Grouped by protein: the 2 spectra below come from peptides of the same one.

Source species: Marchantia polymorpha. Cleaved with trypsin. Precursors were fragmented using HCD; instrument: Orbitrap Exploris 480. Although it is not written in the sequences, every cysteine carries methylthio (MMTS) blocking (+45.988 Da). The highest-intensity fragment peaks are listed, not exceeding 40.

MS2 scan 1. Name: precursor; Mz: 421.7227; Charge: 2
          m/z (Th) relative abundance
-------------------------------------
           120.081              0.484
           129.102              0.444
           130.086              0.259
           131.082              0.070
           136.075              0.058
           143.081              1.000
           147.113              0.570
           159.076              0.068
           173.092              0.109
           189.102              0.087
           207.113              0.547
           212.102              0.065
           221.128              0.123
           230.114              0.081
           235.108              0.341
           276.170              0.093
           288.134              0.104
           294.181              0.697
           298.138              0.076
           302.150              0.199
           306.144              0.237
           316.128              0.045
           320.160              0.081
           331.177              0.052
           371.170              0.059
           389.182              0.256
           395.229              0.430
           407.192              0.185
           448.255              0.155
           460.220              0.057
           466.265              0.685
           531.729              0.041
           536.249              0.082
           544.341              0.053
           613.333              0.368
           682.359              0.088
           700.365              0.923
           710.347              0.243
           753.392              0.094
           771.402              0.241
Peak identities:
immonium F	120.081
y1-H2O	129.102
y1-NH3	130.086
AS-CO internal	131.082
b2	143.081
y1	147.113
AS internal	159.076
AT internal	173.092
SF-CO internal	207.113
b3-H2O	212.102
b3	230.114
SF internal	235.108
y2-H2O	276.170
ASF-H2O internal	288.134
y2	294.181
FAT-H2O internal	302.150
ASF internal	306.144
FAT internal	320.160
y3	395.229
SFAT internal	407.192
y4-H2O	448.255
y4	466.265
y5	613.333
y6-H2O	682.359
y6	700.365
y7-H2O	753.392
y7	771.402
Call: AASFATFK
Chance of being right: 0.99

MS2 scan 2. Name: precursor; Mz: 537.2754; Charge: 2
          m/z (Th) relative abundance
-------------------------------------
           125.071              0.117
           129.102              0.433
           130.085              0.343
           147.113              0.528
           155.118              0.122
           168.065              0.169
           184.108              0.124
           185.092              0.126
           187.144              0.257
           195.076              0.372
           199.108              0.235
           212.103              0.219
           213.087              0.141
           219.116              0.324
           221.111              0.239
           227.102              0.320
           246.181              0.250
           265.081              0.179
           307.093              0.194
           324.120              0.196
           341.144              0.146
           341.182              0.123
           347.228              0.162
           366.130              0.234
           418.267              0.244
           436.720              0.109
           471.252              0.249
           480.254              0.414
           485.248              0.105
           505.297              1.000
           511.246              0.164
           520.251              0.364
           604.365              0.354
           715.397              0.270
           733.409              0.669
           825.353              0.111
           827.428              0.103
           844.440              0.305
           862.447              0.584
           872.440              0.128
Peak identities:
y1-H2O	129.102
y1-NH3	130.085
y1	147.113
a2	184.108
b2-NH3	195.076
PE-CO internal	199.108
b2	212.103
PE internal	227.102
y2	246.181
b3-NH3	324.120
b3	341.144
y3	347.228
y4	418.267
y9-H2O²⁺	471.252
y9²⁺	480.254
y5	505.297
y6	604.365
y7-H2O	715.397
y7	733.409
y8-H2O	844.440
y8	862.447
Call: NPEQ(deam)VSATVK
Chance of being right: 0.99

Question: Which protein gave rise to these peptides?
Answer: Clathrin heavy chain (AXG93_2402s1260, A0A176VTJ1).